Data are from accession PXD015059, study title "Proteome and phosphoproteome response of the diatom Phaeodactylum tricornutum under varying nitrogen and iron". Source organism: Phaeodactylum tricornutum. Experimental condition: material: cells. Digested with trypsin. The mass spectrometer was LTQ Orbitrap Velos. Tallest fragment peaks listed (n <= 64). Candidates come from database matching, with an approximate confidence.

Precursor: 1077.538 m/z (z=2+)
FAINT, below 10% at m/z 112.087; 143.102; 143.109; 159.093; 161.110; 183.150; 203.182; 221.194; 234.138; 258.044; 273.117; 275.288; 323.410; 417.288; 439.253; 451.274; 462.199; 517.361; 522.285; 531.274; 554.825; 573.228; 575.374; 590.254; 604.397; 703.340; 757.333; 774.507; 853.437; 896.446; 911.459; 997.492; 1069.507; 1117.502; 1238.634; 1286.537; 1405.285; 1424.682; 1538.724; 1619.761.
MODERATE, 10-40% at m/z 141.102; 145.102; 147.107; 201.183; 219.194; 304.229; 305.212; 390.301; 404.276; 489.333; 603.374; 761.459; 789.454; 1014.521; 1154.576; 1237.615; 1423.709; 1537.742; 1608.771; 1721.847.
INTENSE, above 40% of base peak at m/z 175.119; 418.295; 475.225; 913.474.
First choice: [iTRAQ8plex]-IANWM[Oxidation]GM[Oxidation]TPLLDANDR [confident, 99%]
Molecular formula: C85[13C]7H148N25[15N]O29S2; Calculated monoisotopic mass: 2153.0552 Da; Explained intensity: 60%; Bond coverage: 10 of 15; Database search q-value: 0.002; Source protein: Protein fucoxanthin chlorophyll a/c protein (Lhcr6, B7G4U8); Protein's organism: Phaeodactylum tricornutum; Neutral mass: 2153.061 Da; Order not fixed by the main ion series: M5-M7, P9-L10, A13-D15
Annotation: 175.12 y1 +R; 475.23 y4 +AND; 590.25 y5 +D; 703.34 y6 +L; 913.47 y8 +PL; 1014.52 y9 +T; 418.30 b1 +[iTRAQ8plex]-I; 489.33 b2 +A; 603.37 b3 +N; 789.45 b4 +W; 273.12 y2-NH3; 573.23 y5-NH3; 896.45 y8-NH3; 997.49 y9-NH3; 1154.58 y11-CH4SO; 390.30 a1; 761.46 a4; 439.25 int(PLLD); 112.09 R-NH3 immonium; 159.09 W immonium; 305.21 intact tag